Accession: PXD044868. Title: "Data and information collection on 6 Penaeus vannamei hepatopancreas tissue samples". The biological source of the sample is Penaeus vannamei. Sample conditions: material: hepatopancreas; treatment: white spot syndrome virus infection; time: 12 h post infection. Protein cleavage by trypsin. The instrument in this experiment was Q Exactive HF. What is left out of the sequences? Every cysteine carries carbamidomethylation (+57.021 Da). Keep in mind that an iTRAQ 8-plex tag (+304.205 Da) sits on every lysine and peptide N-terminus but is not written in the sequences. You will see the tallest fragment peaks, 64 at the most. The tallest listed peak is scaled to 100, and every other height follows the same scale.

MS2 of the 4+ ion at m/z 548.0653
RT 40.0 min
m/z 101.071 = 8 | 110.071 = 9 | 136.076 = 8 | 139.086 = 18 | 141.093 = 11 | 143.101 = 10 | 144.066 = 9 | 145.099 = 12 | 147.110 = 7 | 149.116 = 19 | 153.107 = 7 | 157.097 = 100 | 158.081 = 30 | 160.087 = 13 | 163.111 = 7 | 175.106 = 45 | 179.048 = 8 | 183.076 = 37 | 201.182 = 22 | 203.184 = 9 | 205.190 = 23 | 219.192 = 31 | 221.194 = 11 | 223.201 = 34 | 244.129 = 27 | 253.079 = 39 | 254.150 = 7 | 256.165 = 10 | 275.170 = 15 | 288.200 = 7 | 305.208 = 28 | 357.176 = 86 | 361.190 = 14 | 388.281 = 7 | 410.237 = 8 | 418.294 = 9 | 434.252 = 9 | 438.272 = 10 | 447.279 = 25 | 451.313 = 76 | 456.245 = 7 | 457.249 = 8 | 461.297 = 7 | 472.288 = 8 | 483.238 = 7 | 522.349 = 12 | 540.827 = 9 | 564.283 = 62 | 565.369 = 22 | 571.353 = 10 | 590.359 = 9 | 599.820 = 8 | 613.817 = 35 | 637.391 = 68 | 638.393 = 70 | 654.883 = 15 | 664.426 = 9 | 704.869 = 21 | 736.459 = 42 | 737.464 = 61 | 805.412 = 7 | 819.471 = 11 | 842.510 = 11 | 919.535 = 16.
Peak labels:
101.071 → Q immonium
110.071 → H immonium
434.252 → b(1)
451.313 → y(1)
564.283 → b(7)++
613.817 → b(8)++
664.426 → y(3)
704.869 → b(10)-H2O++
Peptide call: EQHLEGEVISVVNK
Probability: 90%
Runners-up: none
Precursor error: +0.4 ppm | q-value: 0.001 | Organism: Penaeus vannamei | Order not shown by the fragments: Q2-E7, I9-V11, V12-N13